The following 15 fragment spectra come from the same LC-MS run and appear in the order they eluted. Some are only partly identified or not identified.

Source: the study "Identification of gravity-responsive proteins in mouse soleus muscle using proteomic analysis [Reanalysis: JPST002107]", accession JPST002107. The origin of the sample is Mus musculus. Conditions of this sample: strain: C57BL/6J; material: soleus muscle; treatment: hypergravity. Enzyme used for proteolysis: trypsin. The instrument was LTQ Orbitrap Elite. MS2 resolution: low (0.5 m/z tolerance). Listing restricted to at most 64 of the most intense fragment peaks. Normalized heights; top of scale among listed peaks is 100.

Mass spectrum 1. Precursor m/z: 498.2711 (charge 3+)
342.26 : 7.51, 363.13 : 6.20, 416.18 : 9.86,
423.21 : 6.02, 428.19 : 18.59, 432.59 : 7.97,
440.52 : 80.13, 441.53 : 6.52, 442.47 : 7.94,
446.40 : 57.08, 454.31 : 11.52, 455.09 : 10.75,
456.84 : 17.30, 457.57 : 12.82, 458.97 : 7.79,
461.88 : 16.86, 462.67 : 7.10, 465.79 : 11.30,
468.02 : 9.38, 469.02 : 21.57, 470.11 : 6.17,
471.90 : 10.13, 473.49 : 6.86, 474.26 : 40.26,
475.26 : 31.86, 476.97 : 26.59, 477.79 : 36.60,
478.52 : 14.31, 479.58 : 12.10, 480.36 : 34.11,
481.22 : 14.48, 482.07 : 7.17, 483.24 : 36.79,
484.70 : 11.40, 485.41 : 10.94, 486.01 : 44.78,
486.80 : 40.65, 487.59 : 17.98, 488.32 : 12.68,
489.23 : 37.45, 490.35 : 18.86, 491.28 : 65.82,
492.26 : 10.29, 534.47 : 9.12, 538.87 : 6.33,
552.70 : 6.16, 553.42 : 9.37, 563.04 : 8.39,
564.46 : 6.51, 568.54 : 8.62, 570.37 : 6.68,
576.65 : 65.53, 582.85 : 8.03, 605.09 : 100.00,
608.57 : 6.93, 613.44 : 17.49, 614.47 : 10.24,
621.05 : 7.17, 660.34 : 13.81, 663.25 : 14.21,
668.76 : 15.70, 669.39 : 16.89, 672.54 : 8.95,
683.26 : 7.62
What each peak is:
342.26	b4+
446.40	y13+++
483.24	y4-H2O+
553.42	b12++
576.65	y11++
605.09	y12++
668.76	y13++
Suggested sequence: GVQGPP[+15.9949]GPTGKP[+15.9949]GRR - 0.25

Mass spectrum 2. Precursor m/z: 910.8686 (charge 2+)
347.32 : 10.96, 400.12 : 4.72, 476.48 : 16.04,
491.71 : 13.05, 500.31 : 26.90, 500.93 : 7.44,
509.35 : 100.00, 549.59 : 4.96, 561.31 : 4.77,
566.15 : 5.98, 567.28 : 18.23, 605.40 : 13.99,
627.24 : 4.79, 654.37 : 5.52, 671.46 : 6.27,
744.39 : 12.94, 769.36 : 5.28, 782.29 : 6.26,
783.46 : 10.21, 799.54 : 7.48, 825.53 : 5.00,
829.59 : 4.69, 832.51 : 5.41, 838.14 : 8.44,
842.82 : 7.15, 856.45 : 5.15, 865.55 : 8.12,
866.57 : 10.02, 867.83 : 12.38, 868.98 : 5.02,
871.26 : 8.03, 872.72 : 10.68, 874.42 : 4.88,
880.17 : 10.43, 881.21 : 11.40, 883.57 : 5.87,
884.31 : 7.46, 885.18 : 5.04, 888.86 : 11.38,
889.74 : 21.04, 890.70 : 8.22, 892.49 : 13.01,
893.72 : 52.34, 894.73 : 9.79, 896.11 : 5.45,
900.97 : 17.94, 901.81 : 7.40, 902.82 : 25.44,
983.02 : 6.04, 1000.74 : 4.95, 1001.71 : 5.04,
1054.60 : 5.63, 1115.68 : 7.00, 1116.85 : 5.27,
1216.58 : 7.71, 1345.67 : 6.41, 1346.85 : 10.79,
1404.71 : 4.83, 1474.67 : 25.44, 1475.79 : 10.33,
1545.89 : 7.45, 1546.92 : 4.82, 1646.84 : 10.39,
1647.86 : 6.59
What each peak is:
347.32	y3+
400.12	b3+
476.48	y4+
509.35	y8++
605.40	y5+
671.46	b5-H2O+
744.39	y6-NH3+
872.72	y7-NH3+
889.74	y7+
890.70	y7+ M+1
902.82	parent-NH3++
1000.74	y8-NH3+
1115.68	y9-NH3+
1116.85	y9-NH3+ M+1
1216.58	b9+
1345.67	b10+
1404.71	y11-NH3+
1474.67	b11+
1475.79	b11+ M+1
1545.89	b12+
1546.92	b12+ M+1
1646.84	b13+
1647.86	b13+ M+1
Suggested sequence: C[+57.0215]QQ[-17.0265]C[+57.0215]EDQQREEATR - 0.30; or C[+57.0215]Q[-17.0265]QC[+57.0215]EDQQREEATR - 0.30; or C[+57.0215]QQC[+57.0215]EDQ[-17.0265]QREEATR - 0.10
Positional isomers that this scan does not fully resolve.

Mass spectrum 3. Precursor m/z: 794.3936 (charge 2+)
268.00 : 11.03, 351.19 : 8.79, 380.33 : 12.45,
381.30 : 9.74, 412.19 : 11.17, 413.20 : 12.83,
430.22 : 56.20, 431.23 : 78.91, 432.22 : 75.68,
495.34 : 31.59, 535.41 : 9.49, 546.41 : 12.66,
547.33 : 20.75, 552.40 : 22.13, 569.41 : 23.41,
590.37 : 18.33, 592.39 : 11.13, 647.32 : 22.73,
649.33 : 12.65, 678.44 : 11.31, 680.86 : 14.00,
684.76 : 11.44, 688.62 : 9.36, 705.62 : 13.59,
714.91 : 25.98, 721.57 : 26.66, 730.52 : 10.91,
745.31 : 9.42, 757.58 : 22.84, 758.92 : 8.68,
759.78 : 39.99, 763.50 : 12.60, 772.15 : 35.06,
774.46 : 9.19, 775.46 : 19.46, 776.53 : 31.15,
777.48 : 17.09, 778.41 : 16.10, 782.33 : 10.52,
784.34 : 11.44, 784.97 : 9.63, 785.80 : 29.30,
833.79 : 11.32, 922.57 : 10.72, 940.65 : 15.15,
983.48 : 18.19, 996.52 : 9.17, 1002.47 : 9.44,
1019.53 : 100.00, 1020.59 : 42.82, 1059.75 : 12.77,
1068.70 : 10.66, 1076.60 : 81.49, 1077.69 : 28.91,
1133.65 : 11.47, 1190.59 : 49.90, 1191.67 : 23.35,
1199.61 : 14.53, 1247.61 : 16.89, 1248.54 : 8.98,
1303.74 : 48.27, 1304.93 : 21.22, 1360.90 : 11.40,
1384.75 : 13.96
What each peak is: nothing assigned
Suggested sequence: no peptide assigned

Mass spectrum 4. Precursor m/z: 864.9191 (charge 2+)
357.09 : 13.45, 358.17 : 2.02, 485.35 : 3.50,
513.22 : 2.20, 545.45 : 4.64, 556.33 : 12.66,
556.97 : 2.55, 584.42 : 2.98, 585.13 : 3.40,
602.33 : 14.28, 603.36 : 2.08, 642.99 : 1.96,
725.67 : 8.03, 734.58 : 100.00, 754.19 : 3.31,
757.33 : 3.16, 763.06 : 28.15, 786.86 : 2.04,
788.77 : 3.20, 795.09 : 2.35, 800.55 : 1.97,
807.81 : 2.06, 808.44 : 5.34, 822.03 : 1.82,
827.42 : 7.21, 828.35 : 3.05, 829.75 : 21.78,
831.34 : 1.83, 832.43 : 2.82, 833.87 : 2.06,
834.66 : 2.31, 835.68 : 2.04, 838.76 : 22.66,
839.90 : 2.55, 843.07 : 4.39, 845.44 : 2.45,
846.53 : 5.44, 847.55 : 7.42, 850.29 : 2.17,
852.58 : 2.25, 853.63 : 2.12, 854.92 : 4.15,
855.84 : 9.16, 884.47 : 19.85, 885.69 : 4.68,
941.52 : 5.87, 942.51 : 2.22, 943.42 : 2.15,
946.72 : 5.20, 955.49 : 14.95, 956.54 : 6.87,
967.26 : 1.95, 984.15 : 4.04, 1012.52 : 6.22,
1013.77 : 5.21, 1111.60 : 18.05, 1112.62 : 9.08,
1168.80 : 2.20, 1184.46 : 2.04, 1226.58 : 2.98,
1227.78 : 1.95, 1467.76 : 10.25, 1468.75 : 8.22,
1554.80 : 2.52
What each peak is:
584.42	y6+
734.58	b16-H2O++
855.84	parent-H2O++
1012.52	b11-H2O+
1184.46	b13-H2O+
1467.76	b16-H2O+
1468.75	b16-H2O+ M+1
1554.80	a17+
Suggested sequence: GAP[+15.9949]GNRGFP[+15.9949]GSDGLP[+15.9949]GPK - 0.35

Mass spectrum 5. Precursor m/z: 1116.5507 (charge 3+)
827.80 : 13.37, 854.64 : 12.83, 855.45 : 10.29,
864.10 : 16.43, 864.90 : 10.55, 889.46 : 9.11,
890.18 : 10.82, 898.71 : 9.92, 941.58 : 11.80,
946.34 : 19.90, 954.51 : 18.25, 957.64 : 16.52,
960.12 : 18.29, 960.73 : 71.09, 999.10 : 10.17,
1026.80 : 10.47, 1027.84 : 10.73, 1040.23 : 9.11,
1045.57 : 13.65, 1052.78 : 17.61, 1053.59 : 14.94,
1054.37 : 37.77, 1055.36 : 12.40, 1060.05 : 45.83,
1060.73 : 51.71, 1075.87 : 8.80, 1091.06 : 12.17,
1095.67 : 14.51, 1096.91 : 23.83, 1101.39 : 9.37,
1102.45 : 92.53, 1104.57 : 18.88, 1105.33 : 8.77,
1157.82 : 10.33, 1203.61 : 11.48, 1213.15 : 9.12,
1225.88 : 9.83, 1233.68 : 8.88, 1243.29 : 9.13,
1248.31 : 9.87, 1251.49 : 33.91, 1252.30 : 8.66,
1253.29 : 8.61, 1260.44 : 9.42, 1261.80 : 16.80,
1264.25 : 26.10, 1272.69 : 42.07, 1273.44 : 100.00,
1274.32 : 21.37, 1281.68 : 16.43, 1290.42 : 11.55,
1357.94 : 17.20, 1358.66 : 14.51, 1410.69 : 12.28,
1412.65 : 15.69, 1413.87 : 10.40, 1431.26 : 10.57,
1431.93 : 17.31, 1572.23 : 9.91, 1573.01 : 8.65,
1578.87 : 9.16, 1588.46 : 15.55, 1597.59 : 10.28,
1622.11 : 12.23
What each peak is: nothing assigned
Suggested sequence: no reliable match

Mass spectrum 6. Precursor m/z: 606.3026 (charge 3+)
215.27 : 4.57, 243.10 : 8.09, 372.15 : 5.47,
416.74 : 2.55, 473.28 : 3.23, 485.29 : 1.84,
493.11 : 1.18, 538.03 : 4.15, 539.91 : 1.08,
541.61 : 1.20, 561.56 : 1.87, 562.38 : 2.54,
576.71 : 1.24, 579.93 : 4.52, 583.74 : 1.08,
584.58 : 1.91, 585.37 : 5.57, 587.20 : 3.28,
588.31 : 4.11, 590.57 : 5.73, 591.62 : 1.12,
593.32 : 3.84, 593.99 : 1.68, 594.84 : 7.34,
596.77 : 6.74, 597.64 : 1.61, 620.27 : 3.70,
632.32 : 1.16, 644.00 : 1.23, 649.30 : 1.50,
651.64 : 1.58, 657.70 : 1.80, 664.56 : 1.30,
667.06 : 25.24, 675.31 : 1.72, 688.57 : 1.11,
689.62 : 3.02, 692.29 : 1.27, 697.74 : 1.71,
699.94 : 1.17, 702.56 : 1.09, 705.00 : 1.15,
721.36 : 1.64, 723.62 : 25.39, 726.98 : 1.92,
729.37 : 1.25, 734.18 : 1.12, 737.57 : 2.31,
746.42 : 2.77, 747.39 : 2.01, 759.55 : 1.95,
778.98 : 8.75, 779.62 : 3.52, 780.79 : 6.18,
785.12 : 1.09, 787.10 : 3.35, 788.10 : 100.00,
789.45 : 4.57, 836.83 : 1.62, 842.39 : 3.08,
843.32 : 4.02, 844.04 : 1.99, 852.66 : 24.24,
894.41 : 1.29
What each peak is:
215.27	a2+
243.10	b2+
372.15	b3+
416.74	y7++
473.28	y8++
538.03	y9++
667.06	y11++
723.62	y12++
778.98	y13-H2O++
788.10	y13++
852.66	y14++
Suggested sequence: IEELEEEIEAERATR - 0.35; or IEELEEELEAERTAR - 0.35; or IEELEEEIEAER[+14.0157]ASR - 0.10; or IEELEEEIEAE[+14.0157]RASR - 0.05

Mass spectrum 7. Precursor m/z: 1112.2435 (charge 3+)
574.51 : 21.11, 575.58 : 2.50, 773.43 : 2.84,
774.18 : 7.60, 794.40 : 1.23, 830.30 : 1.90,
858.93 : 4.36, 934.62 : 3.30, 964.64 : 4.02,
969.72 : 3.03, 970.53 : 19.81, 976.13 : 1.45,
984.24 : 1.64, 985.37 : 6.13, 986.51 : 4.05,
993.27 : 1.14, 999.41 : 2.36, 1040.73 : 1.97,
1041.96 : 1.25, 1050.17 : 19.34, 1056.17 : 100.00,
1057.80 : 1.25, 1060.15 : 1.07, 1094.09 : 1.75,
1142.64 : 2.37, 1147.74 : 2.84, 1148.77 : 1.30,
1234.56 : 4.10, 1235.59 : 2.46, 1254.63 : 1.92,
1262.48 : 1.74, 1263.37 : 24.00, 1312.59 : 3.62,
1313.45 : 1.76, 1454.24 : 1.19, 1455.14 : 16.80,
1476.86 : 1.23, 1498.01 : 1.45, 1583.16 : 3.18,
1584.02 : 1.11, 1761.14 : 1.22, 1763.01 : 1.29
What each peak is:
574.51	y12++
773.43	y16++
858.93	y18++
934.62	y10+
985.37	y21++
1147.74	y12+
1148.77	y12+ M+1
1234.56	y26++
1312.59	y28++
1583.16	y34++
Suggested sequence: GLP[+15.9949]GSP[+15.9949]GNVGPSGKEGPVGLP[+15.9949]GIDGRP[+15.9949]GPIGPAGPR - 0.30

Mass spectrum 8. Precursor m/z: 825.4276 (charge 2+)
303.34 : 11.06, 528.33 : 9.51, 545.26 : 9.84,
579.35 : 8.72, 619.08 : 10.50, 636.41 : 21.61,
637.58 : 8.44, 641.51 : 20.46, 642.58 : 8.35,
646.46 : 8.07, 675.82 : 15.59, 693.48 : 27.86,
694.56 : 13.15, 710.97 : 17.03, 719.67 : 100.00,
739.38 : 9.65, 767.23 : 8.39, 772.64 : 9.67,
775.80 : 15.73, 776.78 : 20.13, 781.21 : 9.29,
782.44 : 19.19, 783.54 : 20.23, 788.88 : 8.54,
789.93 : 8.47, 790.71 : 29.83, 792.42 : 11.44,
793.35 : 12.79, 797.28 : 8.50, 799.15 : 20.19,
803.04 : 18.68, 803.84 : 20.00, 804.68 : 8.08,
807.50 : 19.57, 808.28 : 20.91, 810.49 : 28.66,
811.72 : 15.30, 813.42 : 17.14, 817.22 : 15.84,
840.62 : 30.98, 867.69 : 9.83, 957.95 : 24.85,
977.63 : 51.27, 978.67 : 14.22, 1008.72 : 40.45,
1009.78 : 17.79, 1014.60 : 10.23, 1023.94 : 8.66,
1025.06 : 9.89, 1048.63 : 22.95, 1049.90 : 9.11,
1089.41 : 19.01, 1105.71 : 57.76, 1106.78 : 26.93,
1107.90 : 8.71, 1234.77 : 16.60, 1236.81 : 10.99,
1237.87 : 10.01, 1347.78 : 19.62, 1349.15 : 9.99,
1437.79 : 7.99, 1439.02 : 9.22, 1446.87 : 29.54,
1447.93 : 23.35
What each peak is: nothing assigned
Suggested sequence: unassigned

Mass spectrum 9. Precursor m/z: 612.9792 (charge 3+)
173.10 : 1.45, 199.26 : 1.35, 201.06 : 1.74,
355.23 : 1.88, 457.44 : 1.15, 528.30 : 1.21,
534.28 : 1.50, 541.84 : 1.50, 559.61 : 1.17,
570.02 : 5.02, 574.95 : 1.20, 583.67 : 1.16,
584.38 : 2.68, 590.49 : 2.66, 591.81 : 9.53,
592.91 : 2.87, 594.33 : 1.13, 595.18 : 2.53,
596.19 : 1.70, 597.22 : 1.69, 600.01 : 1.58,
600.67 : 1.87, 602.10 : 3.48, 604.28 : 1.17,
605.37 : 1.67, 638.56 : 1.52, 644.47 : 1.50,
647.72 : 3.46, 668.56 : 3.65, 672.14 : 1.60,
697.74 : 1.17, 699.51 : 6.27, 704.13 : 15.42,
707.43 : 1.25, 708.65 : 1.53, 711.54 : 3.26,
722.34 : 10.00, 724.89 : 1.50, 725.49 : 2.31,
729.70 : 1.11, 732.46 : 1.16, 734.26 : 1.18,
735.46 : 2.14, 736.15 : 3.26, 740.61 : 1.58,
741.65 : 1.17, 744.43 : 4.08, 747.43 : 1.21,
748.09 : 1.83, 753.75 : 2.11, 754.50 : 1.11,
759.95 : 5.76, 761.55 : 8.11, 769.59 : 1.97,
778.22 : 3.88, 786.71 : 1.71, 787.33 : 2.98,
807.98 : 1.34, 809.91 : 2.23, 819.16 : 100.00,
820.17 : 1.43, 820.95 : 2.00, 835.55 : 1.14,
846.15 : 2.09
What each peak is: nothing assigned
Suggested sequence: unknown

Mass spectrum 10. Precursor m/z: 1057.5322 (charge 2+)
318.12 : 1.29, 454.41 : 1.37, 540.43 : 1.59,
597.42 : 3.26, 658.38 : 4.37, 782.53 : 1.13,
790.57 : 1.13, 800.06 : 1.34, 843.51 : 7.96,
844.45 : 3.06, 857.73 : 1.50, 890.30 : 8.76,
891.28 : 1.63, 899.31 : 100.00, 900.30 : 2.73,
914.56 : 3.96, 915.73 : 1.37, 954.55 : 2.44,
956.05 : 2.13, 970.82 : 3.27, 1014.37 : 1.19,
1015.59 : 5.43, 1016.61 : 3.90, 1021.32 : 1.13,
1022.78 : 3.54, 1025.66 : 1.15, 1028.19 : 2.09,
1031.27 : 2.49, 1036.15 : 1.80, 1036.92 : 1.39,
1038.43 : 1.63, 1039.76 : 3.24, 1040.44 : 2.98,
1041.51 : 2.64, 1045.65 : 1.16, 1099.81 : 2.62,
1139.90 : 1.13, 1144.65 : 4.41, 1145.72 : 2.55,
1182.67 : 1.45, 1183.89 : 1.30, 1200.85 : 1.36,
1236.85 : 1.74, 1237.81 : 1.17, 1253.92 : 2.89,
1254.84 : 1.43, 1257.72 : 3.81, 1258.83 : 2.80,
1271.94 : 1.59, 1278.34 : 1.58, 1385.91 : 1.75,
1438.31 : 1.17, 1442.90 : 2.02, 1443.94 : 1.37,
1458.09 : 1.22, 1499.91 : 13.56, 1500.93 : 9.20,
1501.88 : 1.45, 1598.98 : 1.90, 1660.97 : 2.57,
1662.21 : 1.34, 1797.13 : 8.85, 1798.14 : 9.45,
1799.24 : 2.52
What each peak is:
597.42	b5-H2O+
658.38	y6+
843.51	y8+
844.45	y8+ M+1
890.30	y18-H2O++
899.31	y18++
914.56	y9+
915.73	y9+ M+1
970.82	b9+
1015.59	y10+
1016.61	y10+ M+1
1099.81	b10+
1144.65	y11+
1145.72	y11+ M+1
1257.72	y12+
1258.83	y12+ M+1
1442.90	y14+
1443.94	y14+ M+1
1499.91	y15+
1500.93	y15+ M+1
1660.97	b16+
1797.13	y18+
1798.14	y18+ M+1
Suggested sequence: [+57.0215]-FLPTVGGQLETAGQGFSYGK - 0.70

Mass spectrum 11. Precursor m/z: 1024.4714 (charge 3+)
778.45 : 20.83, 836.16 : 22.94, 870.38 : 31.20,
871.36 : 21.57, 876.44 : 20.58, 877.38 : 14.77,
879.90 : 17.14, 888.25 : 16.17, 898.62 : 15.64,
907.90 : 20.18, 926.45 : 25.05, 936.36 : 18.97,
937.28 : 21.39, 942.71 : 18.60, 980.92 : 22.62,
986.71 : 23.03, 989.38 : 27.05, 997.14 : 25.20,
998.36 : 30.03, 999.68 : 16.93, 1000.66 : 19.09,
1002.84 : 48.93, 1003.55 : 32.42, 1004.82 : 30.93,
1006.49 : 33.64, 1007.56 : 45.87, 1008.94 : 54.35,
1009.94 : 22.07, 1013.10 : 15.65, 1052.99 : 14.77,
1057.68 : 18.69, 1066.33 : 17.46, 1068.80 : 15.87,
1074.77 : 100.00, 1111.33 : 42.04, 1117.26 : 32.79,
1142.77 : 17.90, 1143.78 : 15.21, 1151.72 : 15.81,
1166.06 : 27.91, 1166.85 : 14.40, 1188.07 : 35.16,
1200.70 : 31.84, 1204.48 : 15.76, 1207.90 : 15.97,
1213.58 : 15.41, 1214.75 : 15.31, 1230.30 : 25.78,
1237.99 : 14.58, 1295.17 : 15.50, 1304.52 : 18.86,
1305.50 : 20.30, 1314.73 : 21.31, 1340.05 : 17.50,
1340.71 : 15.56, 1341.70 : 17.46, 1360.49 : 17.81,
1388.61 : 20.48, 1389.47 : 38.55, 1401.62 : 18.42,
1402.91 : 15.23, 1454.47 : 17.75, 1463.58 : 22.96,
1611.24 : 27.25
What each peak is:
778.45	b14++
836.16	b15++
870.38	y7+
871.36	y7+ M+1
926.45	b8-H2O+
936.36	b17++
1057.68	b9+
1200.70	y10+
1304.52	b23++
1314.73	y11+
1340.05	b24++
1401.62	y12+
Suggested sequence: M[+15.9949]KEEEVE[-18.0106]ALLAGQEDSNGC[+57.0215]INYEAFVK - 0.10; or M[+15.9949]KE[-18.0106]EEVEALLAGQEDSNGC[+57.0215]INYEAFVK - 0.10; or M[+15.9949]KEE[-18.0106]EVEALLAGQEDSNGC[+57.0215]INYEAFVK - 0.10; or M[+15.9949]KEEE[-18.0106]VEALLAGQEDSNGC[+57.0215]INYEAFVK - 0.10
Positional isomers that this scan does not fully resolve.

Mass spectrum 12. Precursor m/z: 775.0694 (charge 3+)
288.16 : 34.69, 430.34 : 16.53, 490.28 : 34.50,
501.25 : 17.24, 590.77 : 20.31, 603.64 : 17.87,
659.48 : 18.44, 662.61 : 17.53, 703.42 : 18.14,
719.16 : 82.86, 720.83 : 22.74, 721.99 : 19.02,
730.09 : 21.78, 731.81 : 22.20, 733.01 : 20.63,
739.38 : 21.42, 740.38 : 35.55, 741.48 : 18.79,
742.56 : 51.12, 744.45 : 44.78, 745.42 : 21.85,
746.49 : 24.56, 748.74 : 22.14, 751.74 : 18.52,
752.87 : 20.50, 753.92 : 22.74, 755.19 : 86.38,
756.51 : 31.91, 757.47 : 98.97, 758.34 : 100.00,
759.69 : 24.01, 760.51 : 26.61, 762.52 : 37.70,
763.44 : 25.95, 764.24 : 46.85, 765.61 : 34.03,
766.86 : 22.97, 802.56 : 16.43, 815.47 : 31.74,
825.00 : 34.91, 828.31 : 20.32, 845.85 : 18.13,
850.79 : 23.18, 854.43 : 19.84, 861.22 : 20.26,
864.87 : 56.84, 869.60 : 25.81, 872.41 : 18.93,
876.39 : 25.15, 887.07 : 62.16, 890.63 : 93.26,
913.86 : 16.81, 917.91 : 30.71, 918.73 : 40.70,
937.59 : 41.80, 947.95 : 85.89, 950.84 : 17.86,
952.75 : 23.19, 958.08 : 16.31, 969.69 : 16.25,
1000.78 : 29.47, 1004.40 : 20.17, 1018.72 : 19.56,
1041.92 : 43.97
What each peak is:
288.16	b3+
430.34	y4+
501.25	y5+
744.45	y8+
745.42	y8+ M+1
755.19	b13++
815.47	y9+
854.43	b16++
869.60	y17++
947.95	b18++
1018.72	y19++
Suggested sequence: SSLK[+57.0215]LLSNLFANYAGADAPADK - 0.20; or [+57.0215]-SSLKLLSNLFANYAGADAPADK - 0.15
Positional isomers that this scan does not fully resolve.

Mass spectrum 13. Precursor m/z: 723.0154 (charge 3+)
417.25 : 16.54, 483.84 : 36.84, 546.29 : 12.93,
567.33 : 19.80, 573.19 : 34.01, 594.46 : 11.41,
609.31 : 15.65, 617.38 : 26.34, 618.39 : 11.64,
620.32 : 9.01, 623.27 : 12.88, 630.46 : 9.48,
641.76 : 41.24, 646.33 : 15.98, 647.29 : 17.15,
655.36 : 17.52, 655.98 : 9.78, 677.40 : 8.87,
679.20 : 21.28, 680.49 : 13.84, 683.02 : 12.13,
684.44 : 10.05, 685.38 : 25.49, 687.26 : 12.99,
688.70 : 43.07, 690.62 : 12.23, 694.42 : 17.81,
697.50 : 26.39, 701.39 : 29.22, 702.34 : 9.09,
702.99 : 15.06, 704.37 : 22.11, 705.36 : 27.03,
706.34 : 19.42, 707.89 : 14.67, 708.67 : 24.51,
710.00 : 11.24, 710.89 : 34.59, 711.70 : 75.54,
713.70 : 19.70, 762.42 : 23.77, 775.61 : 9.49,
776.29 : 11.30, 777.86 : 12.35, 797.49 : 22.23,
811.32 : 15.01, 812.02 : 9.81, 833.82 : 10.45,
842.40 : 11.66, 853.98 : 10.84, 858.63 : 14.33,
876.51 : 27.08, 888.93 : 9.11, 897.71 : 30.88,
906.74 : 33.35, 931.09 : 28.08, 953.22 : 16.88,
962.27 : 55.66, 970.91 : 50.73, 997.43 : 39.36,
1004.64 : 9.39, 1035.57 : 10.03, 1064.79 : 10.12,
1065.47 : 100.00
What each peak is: nothing assigned
Suggested sequence: unknown

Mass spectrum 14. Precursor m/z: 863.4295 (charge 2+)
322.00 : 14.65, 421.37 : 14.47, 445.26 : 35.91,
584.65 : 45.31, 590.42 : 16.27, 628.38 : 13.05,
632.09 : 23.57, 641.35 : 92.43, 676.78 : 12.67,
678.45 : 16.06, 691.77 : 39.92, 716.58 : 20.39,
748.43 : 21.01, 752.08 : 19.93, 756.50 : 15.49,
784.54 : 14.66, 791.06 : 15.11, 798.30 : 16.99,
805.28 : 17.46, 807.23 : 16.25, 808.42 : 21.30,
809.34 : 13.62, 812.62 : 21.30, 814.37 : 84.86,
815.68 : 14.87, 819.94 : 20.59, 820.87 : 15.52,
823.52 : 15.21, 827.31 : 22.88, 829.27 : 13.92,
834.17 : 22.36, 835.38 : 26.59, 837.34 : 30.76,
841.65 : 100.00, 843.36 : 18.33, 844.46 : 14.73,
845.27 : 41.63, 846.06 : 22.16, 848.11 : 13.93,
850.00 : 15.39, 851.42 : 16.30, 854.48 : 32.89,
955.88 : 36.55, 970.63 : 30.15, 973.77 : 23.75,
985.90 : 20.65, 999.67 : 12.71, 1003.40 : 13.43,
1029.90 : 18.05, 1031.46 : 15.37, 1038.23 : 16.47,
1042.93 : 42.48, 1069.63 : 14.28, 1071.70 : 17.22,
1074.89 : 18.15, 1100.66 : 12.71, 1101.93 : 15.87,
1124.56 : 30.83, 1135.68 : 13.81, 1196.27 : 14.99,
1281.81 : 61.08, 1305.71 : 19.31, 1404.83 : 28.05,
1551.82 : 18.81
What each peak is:
421.37	y3+
445.26	b4+
641.35	y11++
756.50	b7+
784.54	y6+
823.52	y7-H2O+
841.65	y7+
854.48	parent-H2O++
970.63	y8+
1071.70	y9+
1124.56	b11-H2O+
1281.81	y11+
1305.71	b12+
1404.83	b13+
1551.82	b14+
Suggested sequence: C[+39.9949]TVTPLTEGSLYVFR - 0.70

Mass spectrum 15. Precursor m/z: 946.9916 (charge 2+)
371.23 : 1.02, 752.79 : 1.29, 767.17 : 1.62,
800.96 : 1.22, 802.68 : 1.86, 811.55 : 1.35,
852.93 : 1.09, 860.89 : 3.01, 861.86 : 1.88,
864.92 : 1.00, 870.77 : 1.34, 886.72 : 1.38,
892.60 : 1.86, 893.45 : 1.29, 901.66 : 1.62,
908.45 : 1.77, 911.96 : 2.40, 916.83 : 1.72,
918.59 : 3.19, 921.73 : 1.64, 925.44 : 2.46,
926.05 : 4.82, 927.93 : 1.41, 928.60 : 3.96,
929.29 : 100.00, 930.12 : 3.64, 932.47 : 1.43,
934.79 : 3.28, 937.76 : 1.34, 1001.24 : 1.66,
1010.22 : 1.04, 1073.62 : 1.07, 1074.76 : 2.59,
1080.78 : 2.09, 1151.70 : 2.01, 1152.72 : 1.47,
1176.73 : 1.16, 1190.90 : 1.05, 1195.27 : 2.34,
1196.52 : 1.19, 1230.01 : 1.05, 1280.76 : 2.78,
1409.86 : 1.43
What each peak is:
892.60	y7+
893.45	y7+ M+1
1151.70	y10+
1152.72	y10+ M+1
1280.76	y11+
Suggested sequence: [+43.0058]-EVVLEEGTTAFKNWVK - 0.35